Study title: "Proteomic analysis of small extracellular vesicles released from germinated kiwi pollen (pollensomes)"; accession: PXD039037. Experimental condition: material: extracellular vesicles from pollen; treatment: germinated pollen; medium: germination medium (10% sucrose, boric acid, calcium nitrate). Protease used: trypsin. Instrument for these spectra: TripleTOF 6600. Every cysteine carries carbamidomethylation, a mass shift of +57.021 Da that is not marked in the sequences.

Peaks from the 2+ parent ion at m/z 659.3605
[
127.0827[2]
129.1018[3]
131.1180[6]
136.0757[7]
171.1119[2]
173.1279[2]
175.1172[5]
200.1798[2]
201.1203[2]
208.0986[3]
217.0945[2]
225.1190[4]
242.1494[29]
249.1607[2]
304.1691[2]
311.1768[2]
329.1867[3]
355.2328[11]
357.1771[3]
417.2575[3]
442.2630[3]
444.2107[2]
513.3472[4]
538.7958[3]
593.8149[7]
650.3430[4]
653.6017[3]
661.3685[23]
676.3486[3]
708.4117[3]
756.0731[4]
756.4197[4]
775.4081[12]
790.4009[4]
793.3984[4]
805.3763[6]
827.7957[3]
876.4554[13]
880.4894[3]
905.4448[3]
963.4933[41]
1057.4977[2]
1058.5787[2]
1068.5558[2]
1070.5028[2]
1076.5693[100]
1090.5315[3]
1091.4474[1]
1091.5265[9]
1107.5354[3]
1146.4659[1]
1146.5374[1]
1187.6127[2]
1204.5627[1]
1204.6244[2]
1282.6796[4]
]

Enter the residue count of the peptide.
Residues: 11.

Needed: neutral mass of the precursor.
With 1.00728 as the proton mass, (m/z − 1.00728) × 2 = 1316.706 Da.

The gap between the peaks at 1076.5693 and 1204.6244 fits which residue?
The gap amounts to 128.0551; the matching residue is glutamine (Q) at residue mass 128.0586.

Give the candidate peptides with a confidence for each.
LQLSTNPFLER (high, 99%)

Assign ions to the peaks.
{"y1 +R": 175.1172, "y5": 661.3685, "y6 +N": 775.4081, "y7 +T": 876.4554, "y8 +S": 963.4933, "y9 +L": 1076.5693, "y9^2": 538.7958, "y10 +Q": 1204.6244, "b2 +LQ": 242.1494, "b3 +L": 355.2328, "b4 +S": 442.2630, "y9-H2O": 1058.5787, "y10-NH3": 1187.6127, "y10-H2O^2": 593.8149, "b2-NH3": 225.1190}

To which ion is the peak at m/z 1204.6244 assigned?
m/z 1204.6244 is assigned as y10, that is, the last 10 residues (QLSTNPFLER), charge 1+.

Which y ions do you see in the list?
y1, y5, y6, y7, y8, y9 and y10.